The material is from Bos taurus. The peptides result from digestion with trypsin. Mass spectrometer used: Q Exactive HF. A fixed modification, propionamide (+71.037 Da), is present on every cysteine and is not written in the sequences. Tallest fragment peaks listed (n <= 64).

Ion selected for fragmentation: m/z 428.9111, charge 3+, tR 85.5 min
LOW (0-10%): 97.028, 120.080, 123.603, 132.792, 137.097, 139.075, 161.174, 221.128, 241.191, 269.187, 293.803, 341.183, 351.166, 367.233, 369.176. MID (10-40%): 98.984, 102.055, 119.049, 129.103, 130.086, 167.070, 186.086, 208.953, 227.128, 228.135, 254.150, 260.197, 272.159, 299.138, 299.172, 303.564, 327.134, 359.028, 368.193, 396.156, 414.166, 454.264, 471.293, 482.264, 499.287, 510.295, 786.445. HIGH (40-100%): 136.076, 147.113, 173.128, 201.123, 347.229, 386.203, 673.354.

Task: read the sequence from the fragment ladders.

Given a precursor m/z of 428.9111 and a charge of 3+, the neutral mass equals 1283.711 Da.

y series | from C-terminus | start H2O + H+ (19.018):
y1 147.113: +128.095 = K
y2 260.197: +113.084 = L/I
y3 347.229: +87.032 = S
y4 510.295: +163.066 = Y
y5 673.354: +163.059 = Y
y6 786.445: +113.091 = L/I
Step from the last y ion to MH+: 498.27 = a gap, not read here

With a proton (1.007) as the starting point, the b ladder from the N-terminus reads:
b2 201.123: +200.116 = a mass that would fit L/I + S, or T + V
b3 272.159: +71.036 = A
b4 386.203: +114.044 = N
b5 499.287: +113.084 = L/I

From these steps alone: (200.116 Da)ANLLYYSLK. L stands for leucine or isoleucine, which have the same mass.

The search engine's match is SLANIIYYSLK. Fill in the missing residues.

- SL: calculated 200.116, observed 200.116
Peptide mass: 1283.713 Da (calculated).

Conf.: 99%
Peaks accounted for: {"y5": 673.354, "immonium Y": 136.076, "a2": 173.128, "b2": 201.123, "b4": 386.203, "y3": 347.229, "y1": 147.113, "y4": 510.295, "b5-NH3": 482.264, "internal AN": 186.086, "internal YYS": 414.166, "b5": 499.287, "y1-H2O": 129.103, "internal YYS-H2O": 396.156, "y2": 260.197, "internal YY": 327.134, "internal YY-CO": 299.138, "a5": 471.293, "y1-NH3": 130.086, "internal LAN": 299.172, "b3-H2O": 254.150, "b3": 272.159, "b4-H2O": 368.193, "internal NI": 228.135, "y6": 786.445, "b4-NH3": 369.176}